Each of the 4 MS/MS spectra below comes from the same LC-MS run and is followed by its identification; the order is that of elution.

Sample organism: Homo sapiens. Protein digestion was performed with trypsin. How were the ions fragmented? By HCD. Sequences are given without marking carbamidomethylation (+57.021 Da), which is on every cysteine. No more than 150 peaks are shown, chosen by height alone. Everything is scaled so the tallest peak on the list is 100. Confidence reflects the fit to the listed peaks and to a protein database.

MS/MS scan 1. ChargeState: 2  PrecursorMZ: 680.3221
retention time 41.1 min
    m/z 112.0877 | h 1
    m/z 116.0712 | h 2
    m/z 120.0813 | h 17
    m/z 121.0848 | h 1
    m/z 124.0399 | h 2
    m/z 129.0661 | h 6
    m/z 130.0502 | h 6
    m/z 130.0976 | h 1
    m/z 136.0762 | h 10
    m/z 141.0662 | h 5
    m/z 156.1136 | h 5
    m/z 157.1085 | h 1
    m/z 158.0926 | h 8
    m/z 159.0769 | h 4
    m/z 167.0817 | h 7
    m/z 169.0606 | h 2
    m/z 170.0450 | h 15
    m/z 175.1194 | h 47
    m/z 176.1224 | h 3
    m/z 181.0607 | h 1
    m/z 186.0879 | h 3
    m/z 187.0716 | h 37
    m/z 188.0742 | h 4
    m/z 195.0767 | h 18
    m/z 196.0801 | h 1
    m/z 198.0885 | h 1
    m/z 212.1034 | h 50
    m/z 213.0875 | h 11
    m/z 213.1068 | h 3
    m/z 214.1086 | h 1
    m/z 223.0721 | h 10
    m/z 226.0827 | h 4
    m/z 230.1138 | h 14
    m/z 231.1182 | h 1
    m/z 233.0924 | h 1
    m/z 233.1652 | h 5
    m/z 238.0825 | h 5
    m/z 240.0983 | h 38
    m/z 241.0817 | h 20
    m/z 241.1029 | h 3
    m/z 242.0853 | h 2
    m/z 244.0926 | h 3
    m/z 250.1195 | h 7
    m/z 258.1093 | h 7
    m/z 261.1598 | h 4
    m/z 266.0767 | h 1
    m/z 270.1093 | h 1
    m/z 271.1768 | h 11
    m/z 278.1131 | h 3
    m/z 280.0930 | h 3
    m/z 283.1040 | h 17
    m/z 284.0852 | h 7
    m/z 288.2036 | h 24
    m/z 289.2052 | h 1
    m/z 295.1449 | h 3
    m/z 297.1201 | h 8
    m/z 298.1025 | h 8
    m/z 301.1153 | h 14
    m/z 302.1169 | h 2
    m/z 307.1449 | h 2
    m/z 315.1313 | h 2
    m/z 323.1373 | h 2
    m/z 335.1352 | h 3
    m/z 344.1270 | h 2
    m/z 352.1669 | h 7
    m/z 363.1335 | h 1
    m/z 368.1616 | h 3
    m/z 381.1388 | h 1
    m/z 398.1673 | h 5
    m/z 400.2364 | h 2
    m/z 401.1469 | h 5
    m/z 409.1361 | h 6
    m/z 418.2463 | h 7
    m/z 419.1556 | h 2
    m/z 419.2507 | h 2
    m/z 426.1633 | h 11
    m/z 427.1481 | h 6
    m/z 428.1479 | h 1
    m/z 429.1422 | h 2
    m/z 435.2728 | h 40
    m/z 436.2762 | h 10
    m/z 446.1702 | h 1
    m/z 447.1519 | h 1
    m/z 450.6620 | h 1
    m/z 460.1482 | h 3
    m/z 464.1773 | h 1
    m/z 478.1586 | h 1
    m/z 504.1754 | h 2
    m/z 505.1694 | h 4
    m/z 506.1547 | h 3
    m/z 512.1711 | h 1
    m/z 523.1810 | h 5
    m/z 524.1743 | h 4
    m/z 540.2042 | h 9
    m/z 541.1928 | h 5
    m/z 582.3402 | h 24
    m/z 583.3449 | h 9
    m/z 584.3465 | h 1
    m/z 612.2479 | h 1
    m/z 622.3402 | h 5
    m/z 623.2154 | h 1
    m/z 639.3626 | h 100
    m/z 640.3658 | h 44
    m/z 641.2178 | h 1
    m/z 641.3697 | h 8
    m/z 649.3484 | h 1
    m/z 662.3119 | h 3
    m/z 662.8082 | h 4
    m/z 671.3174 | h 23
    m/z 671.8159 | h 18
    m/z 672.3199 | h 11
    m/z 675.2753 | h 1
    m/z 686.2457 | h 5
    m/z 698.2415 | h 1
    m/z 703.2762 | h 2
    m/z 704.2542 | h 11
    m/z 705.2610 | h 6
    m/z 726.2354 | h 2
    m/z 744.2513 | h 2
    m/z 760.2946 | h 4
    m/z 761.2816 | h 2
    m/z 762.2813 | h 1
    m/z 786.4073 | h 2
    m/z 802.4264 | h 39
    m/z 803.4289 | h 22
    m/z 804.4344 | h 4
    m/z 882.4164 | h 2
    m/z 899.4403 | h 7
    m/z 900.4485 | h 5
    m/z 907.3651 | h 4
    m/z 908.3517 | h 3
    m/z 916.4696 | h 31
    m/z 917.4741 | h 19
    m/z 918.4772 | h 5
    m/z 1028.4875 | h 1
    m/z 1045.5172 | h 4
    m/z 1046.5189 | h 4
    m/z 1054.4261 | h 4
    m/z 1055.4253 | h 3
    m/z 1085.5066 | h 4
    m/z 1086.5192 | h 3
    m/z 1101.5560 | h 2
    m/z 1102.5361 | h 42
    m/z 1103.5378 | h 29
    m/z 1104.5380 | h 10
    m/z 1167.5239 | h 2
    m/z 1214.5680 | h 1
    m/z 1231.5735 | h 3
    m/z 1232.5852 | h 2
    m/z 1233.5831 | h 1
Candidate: QEGQ[+0.9840]NYGFFLR
How sure: very strong
Other contenders: none
Calculated mass: 1358.6255 Da
Organism: Homo sapiens
Observed mass: 1358.630 Da
Order not fixed by the main ion series: none
Annotated peaks:
639.3626 → y5
175.1194 → y1
640.3658 → y5+i
1102.5361 → y9
435.2728 → y3
802.4264 → y6
240.0983 → b2-H2O
187.0716 → int EG
916.4696 → y7
1103.5378 → y9+i
288.2036 → y2
582.3402 → y4
671.3174 → prec-H2O^2
803.4289 → y6+i
241.0817 → b2-NH3
917.4741 → y7+i
671.8159 → prec-H2O^2+i
120.0813 → Imm-F
301.1153 → int GQ[+0.9840]N
230.1138 → a2
426.1633 → b4-H2O
704.2542 → b6-NH3
672.3199 → prec-H2O^2+2i
271.1768 → y2-NH3
436.2762 → y3+i
136.0762 → Imm-Y
1104.5380 → y9+2i
583.3449 → y4+i
540.2042 → b5-H2O
158.0926 → y1-NH3
297.1201 → b3-H2O
298.1025 → b3-NH3
641.3697 → y5+2i
418.2463 → y3-NH3
899.4403 → y7-NH3
352.1669 → int GFF
258.1093 → b2
250.1195 → int NY-CO
427.1481 → b4-NH3
705.2610 → b6-NH3+i
233.1652 → int FL-CO
918.4772 → y7+2i
900.4485 → y7-NH3+i
541.1928 → b5-NH3
622.3402 → y5-NH3
760.2946 → b7-H2O
261.1598 → int FL
1046.5189 → y8+i
907.3651 → b8-H2O
1045.5172 → y8
804.4344 → y6+2i
1054.4261 → b9-H2O
1085.5066 → y9-NH3
159.0769 → int EG-CO
188.0742 → int EG+i
176.1224 → y1+i
335.1352 → int NYG
244.0926 → int Q[+0.9840]N
278.1131 → int NY
1086.5192 → y9-NH3+i
368.1616 → int YGF
1231.5735 → y10
241.1029 → b2-H2O+i
295.1449 → int FF
1055.4253 → b9-H2O+i
908.3517 → b8-NH3
1232.5852 → y10+i
1167.5239 → b10-H2O
703.2762 → b6-H2O
302.1169 → int GQ[+0.9840]N+i
242.0853 → b2-NH3+i
761.2816 → b7-NH3
315.1313 → b3
169.0606 → int EG-H2O
419.2507 → y3-NH3+i
1028.4875 → y8-NH3
762.2813 → b7-NH3+i
157.1085 → y1-H2O
121.0848 → Imm-F+i
428.1479 → b4-NH3+i
464.1773 → int GQ[+0.9840]NY
1233.5831 → y10+2i
231.1182 → a2+i
112.0877 → Imm-R-NH3
584.3465 → y4+2i
289.2052 → y2+i

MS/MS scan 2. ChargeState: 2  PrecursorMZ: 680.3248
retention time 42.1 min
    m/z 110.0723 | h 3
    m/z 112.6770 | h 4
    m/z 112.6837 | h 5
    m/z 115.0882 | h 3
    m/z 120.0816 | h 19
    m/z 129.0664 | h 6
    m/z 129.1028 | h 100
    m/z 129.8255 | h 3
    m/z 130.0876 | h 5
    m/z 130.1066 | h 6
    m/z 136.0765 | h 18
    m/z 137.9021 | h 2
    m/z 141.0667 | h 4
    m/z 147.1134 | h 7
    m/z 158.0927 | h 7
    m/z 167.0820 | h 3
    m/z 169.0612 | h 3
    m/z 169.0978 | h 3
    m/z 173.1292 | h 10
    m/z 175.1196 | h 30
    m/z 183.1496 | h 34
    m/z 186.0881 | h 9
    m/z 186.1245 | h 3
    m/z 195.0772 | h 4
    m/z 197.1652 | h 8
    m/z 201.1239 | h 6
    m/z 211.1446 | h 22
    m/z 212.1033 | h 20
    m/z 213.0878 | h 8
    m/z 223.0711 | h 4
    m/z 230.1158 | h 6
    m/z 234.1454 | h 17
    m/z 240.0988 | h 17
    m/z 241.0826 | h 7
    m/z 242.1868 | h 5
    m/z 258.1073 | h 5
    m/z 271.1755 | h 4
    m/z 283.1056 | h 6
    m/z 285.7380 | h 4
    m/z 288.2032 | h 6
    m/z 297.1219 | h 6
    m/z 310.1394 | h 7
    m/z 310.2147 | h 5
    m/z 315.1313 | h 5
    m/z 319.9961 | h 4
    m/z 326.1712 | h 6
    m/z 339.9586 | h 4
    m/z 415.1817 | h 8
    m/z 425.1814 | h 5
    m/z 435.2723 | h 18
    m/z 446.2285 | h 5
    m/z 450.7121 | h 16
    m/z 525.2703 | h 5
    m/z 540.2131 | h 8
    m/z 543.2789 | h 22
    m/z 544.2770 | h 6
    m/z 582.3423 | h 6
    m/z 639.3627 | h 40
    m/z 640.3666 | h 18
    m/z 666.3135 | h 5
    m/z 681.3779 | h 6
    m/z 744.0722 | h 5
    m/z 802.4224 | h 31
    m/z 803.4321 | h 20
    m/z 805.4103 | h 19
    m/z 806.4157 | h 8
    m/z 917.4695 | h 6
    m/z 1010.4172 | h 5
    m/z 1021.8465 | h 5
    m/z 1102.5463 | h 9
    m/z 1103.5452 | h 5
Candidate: QEGQN[+0.9840]YGFFLR
How sure: strong
Other contenders: none
Calculated mass: 1358.6255 Da
Organism: Homo sapiens
Observed mass: 1358.635 Da
Order not fixed by the main ion series: Q1-E2, Q4-N5
Annotated peaks:
639.3627 → y5
802.4224 → y6
175.1196 → y1
803.4321 → y6+i
120.0816 → Imm-F
136.0765 → Imm-Y
640.3666 → y5+i
435.2723 → y3
240.0988 → b2-H2O
450.7121 → y7-NH3^2
1102.5463 → y9
540.2131 → b5-H2O
158.0927 → y1-NH3
241.0826 → b2-NH3
582.3423 → y4
230.1158 → a2
297.1219 → b3-H2O
288.2032 → y2
315.1313 → b3
1103.5452 → y9+i
425.1814 → b4-H2O
258.1073 → b2
271.1755 → y2-NH3

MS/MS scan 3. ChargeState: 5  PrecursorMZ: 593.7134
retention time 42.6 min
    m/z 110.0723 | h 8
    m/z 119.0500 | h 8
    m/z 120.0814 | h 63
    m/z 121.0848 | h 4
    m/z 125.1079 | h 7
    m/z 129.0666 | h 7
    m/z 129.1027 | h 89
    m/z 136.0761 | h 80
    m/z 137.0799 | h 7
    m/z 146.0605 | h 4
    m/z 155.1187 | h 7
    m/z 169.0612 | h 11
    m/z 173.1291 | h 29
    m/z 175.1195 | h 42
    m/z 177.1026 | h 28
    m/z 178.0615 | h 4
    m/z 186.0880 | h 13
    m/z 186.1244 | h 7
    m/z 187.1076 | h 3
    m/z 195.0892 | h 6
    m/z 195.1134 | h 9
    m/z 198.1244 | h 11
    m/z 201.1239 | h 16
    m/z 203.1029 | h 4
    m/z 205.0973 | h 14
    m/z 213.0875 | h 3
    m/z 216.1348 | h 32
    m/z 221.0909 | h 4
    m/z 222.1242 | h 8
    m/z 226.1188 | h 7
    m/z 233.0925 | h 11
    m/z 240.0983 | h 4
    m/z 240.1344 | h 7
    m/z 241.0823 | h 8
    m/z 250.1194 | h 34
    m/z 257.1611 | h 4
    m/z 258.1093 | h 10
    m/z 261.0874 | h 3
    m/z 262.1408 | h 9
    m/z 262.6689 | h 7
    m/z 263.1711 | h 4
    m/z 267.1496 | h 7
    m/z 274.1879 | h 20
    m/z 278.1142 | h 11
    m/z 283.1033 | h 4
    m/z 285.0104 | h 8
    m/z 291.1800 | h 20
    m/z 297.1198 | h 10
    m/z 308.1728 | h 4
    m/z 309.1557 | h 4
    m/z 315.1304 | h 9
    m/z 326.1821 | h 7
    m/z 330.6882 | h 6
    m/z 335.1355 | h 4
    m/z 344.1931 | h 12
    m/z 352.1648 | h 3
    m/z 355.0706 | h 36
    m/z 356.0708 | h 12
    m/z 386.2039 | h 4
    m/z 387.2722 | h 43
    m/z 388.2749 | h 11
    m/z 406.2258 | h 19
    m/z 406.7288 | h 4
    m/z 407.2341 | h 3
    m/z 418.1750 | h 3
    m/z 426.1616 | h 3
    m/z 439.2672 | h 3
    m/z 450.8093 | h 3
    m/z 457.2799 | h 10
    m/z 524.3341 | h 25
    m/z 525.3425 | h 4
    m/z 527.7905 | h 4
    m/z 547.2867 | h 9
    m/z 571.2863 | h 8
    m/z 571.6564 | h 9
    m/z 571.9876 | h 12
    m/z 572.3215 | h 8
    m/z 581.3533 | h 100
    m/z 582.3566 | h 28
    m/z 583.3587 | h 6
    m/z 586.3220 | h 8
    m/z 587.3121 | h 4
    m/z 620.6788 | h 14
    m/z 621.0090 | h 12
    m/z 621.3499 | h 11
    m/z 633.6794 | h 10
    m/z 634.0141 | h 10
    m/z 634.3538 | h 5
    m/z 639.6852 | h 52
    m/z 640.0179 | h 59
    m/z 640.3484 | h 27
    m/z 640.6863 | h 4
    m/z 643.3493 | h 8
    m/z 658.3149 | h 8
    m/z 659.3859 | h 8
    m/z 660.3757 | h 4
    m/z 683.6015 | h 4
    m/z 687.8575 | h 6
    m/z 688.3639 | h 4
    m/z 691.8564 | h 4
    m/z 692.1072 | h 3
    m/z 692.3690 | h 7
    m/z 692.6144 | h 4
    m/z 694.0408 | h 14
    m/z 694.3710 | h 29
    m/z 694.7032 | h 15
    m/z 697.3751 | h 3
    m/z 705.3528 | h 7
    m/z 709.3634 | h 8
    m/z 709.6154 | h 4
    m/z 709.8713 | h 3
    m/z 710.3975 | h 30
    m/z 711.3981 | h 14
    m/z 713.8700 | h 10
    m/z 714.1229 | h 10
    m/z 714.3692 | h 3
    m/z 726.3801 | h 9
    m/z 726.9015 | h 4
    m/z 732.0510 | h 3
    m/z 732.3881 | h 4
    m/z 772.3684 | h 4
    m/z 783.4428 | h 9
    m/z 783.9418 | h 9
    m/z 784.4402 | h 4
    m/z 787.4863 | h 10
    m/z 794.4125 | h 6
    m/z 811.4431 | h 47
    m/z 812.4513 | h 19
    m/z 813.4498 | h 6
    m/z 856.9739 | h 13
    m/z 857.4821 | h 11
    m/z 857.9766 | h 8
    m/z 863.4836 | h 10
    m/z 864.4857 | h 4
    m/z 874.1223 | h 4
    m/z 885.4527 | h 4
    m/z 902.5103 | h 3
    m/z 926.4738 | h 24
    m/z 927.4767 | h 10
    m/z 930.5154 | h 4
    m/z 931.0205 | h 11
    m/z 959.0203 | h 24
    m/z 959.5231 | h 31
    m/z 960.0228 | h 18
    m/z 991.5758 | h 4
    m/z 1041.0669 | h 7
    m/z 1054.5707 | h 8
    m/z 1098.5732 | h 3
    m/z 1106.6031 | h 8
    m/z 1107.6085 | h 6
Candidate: LSKQEGQNYGFFLRIEKDTEGHLVR
How sure: very strong
Other contenders: none
Calculated mass: 2963.5254 Da
Organism: Homo sapiens
Observed mass: 2963.531 Da
Order not fixed by the main ion series: L1-S2, K3-Q4, R14-E16
Annotated peaks:
581.3533 → y5
136.0761 → Imm-Y
120.0814 → Imm-F
640.0179 → y16^3+i
639.6852 → y16^3
811.4431 → y7
387.2722 → y3
175.1195 → y1
250.1194 → int NY-CO
216.1348 → int SK
959.5231 → y16^2+i
710.3975 → y6
694.3710 → y17^3+i
173.1291 → a2
177.1026 → int GF-CO
582.3566 → y5+i
640.3484 → y16^3+2i
524.3341 → y4
926.4738 → y8
959.0203 → y16^2
274.1879 → y2
291.1800 → y5^2
812.4513 → y7+i
406.2258 → y7^2
960.0228 → y16^2+2i
201.1239 → b2
694.7032 → y17^3+2i
205.0973 → int GF
694.0408 → y17^3
620.6788 → y15^3
711.3981 → y6+i
186.0880 → int GQ
856.9739 → y14^2
621.0090 → y15^3+i
344.1931 → int SKQ
571.9876 → y14^3+i
198.1244 → int SK-H2O
278.1142 → int NY
388.2749 → y3+i
857.4821 → y14^2+i
297.1198 → int QEG-H2O
457.2799 → b4
927.4767 → y8+i
258.1093 → int QE
783.9418 → y13^2+i
783.4428 → y13^2
315.1304 → int QEG
571.6564 → y14^3
110.0723 → Imm-H
643.3493 → b6
857.9766 → y14^2+2i
586.3220 → b5
1054.5707 → y9
572.3215 → y14^3+2i
262.6689 → y4^2
326.1821 → int SKQ-H2O
137.0799 → Imm-Y+i
794.4125 → y7-NH3
195.0892 → int GH
813.4498 → y7+2i
583.3587 → y5+2i
257.1611 → y2-NH3
732.3881 → y18^3+i
930.5154 → y15^2
726.9015 → y12^2
221.0909 → int YG
406.7288 → y7^2+i
240.0983 → int QE-H2O
527.7905 → y9^2
386.2039 → b7^2
335.1355 → int NYG
525.3425 → y4+i
263.1711 → y4^2+i
640.6863 → y16^3+3i
308.1728 → int GHL
885.4527 → b8
784.4402 → y13^2+2i
121.0848 → Imm-F+i
352.1648 → int GFF
407.2341 → y7^2+2i
732.0510 → y18^3
439.2672 → b4-H2O

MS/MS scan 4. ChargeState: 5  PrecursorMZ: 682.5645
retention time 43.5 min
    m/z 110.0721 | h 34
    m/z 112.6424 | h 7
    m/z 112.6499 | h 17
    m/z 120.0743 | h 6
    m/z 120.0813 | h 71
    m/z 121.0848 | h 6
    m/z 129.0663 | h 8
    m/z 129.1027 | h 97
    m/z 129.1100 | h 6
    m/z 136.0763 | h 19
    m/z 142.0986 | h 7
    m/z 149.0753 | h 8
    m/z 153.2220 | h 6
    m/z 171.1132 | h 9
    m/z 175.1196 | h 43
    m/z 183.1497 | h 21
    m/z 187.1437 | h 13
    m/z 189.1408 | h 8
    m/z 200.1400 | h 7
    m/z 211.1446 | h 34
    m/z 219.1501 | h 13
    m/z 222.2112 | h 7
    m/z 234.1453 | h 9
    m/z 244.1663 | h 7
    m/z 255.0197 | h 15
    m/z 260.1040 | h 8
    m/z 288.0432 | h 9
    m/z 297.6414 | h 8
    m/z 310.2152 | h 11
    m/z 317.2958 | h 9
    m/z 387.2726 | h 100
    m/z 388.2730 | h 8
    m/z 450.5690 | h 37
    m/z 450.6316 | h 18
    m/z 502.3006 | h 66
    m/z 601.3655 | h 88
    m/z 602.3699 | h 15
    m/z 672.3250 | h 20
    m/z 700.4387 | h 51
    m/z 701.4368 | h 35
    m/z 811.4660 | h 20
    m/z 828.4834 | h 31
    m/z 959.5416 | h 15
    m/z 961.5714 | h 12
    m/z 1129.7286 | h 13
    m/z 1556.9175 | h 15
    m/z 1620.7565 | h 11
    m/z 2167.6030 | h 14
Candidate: AGLQDGDRVLRINGVFVDKEEHMQVVDLVR selected as M+1
How sure: strong
Other contenders: none
Calculated mass: 3406.7780 Da
Organism: Homo sapiens
Observed mass: 3407.786 Da (M+1 peak)
Order not fixed by the main ion series: A1-G2, L3-H22, M23-Q24, L28-V29
Annotated peaks:
387.2726 → y3
601.3655 → y5
120.0813 → Imm-F
502.3006 → y4
700.4387 → y6
175.1196 → y1
701.4368 → y6+i
110.0721 → Imm-H
811.4660 → y7-NH3
602.3699 → y5+i
959.5416 → y8
171.1132 → int GL
388.2730 → y3+i
129.0663 → b2
121.0848 → Imm-F+i